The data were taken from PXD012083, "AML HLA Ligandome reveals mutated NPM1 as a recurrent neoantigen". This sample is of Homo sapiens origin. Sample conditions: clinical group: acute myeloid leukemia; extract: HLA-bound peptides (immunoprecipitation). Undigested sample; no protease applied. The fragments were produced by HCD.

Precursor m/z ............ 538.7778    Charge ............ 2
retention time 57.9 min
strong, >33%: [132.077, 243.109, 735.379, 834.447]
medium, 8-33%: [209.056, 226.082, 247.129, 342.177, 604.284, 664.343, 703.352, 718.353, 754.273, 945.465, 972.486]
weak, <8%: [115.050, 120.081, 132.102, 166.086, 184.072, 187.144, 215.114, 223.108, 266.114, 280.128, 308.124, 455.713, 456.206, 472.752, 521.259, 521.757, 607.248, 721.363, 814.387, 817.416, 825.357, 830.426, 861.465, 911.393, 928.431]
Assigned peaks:
mz,ion
132.102,y1+
247.129,y2+
664.343,y5+
735.379,y6+
834.447,y7+
243.109,b2+
342.177,b3+
830.426,b7+
718.353,y6-NH3+
817.416,y7-NH3+
472.752,y8-H2O++
226.082,b2-NH3+
928.431,b8-NH3+
215.114,a2+
120.081,F immonium
Possible peptides:
1) NQVARFNDL [high, 99%]
PTMs: none; Theoretical neutral mass: 1075.5411 Da; Precursor mass error: -0.0 ppm; Explained intensity: 61%